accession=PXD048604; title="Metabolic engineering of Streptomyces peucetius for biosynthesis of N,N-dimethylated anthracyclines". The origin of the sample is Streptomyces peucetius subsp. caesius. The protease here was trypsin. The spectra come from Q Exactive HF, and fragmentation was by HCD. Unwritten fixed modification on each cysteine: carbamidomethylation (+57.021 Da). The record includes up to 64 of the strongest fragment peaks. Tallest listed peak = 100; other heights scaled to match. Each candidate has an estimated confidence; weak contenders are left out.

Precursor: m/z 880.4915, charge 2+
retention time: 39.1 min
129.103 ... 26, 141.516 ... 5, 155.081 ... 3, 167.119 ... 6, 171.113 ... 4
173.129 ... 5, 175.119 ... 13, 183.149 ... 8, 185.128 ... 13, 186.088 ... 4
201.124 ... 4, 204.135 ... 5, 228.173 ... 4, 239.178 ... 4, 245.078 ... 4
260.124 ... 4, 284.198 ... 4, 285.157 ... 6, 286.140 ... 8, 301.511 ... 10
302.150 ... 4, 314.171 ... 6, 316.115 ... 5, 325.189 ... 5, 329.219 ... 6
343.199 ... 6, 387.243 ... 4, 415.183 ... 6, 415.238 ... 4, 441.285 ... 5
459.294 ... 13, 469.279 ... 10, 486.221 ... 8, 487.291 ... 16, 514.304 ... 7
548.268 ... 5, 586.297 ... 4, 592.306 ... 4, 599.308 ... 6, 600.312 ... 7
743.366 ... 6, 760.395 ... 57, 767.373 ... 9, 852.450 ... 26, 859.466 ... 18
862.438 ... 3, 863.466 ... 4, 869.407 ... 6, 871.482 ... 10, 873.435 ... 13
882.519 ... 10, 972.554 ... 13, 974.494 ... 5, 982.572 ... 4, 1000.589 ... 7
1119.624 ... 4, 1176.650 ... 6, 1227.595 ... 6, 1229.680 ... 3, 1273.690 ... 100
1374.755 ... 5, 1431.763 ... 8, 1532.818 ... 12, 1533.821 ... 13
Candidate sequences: {"KVTGTPGFLVPAGGTTTR": 0.99}
Modifications: none; Mass error: +3.2 ppm; Share of listed intensity explained: 60%; Backbone bonds with an ion: 11 of 17; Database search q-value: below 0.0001; Protein: NUDIX hydrolase (OGH68_27780, A0ABY6IGS0)
Labelled peaks: 155.081 (internal-PG), 173.129 (internal-VT-CO), 175.119 (y1), 186.088 (internal-AGG), 201.124 (internal-VT), 228.173 (b2), 260.124 (internal-TGT), 302.150 (internal-PGF), 325.189 (internal-VPAG), 329.219 (b3), 415.238 (internal-PGFL), 459.294 (a5), 469.279 (b5-H2O), 487.291 (b5), 514.304 (internal-PGFLV), 592.306 (y6), 743.366 (y8-NH3), 760.395 (y8), 859.466 (y9), 871.482 (prec-H2O++), 972.554 (y10), 982.572 (b10-H2O), 1000.589 (b10), 1119.624 (y11), 1176.650 (y12), 1273.690 (y13), 1374.755 (y14), 1431.763 (y15), 1532.818 (y16), 1533.821 (y16 13C)